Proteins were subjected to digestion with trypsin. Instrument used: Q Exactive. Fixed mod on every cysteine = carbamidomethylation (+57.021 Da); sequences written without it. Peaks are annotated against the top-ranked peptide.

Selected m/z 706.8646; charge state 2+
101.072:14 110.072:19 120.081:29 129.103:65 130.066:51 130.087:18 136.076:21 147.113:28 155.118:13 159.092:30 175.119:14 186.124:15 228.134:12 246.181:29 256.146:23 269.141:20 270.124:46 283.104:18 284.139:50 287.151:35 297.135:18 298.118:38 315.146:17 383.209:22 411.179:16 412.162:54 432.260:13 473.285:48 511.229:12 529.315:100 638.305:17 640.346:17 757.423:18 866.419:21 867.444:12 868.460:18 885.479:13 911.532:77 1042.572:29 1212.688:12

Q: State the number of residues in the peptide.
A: 11 amino acid residues.

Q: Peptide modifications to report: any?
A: No reportable modification.

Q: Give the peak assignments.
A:
* 147.113 = y1
* 246.181 = y2
* 432.260 = y3
* 529.315 = y4
* 757.423 = y6
* 885.479 = y7
* 315.146 = b2
* 129.103 = y1-H2O
* 130.087 = y1-NH3
* 640.346 = y5-H2O
* 868.460 = y7-NH3
* 297.135 = b2-H2O
* 298.118 = b2-NH3
* 411.179 = b3-H2O
* 412.162 = b3-NH3
* 511.229 = b4-NH3
* 638.305 = b5-H2O
* 866.419 = b7-H2O
* 101.072 = a1
* 287.151 = a2
* 228.134 = VQ internal
* 256.146 = PW-CO internal
* 284.139 = PW internal
* 383.209 = PWV internal
* 159.092 = immonium W

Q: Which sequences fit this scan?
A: QWNVQVEPWVK [good]

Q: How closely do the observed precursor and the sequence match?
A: Calc. m/z 706.8697, error -7.2 ppm.

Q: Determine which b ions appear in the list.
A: b2.

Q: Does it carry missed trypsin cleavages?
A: None present.

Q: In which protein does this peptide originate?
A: H/ACA ribonucleoprotein complex subunit 2 (NCU08951, Q1K6L4), residues 217 to 227.